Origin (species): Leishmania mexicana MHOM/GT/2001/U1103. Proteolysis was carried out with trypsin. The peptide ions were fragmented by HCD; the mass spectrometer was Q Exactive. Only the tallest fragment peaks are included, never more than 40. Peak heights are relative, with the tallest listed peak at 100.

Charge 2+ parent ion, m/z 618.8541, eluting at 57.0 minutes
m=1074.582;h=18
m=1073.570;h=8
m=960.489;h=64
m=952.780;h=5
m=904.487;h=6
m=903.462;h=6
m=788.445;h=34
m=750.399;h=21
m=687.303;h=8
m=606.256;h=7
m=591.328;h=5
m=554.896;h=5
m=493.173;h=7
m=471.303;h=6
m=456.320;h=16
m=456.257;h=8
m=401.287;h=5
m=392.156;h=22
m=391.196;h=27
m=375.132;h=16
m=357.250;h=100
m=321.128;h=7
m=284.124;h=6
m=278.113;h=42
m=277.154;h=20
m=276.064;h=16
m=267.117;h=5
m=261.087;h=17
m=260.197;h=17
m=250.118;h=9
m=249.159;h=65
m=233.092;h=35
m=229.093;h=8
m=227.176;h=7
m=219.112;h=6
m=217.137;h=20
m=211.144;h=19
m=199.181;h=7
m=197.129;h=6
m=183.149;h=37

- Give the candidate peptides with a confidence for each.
  YNNYILVPIK
Confidence: near certain, 99%

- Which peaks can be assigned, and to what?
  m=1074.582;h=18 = unknown
m=1073.570;h=8 = b9-NH3
m=960.489;h=64 = b8-NH3
m=952.780;h=5 = unknown
m=904.487;h=6 = unknown
m=903.462;h=6 = unknown
m=788.445;h=34 = unknown
m=750.399;h=21 = unknown
m=687.303;h=8 = unknown
m=606.256;h=7 = unknown
m=591.328;h=5 = unknown
m=554.896;h=5 = unknown
m=493.173;h=7 = unknown
m=471.303;h=6 = unknown
m=456.320;h=16 = y4
m=456.257;h=8 = unknown
m=401.287;h=5 = unknown
m=392.156;h=22 = b3
m=391.196;h=27 = int. NYI
m=375.132;h=16 = b3-NH3
m=357.250;h=100 = y3
m=321.128;h=7 = unknown
m=284.124;h=6 = unknown
m=278.113;h=42 = b2
m=277.154;h=20 = int. YI
m=276.064;h=16 = unknown
m=267.117;h=5 = unknown
m=261.087;h=17 = b2-NH3
m=260.197;h=17 = y2
m=250.118;h=9 = a2
m=249.159;h=65 = int. YI-CO
m=233.092;h=35 = unknown
m=229.093;h=8 = int. NN
m=227.176;h=7 = int. IL
m=219.112;h=6 = unknown
m=217.137;h=20 = unknown
m=211.144;h=19 = int. PI
m=199.181;h=7 = int. IL-CO
m=197.129;h=6 = int. VP
m=183.149;h=37 = int. PI-CO

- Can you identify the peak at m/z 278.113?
  m/z 278.113 is identified as b2, representing the first 2 residues (YN), charge 1+.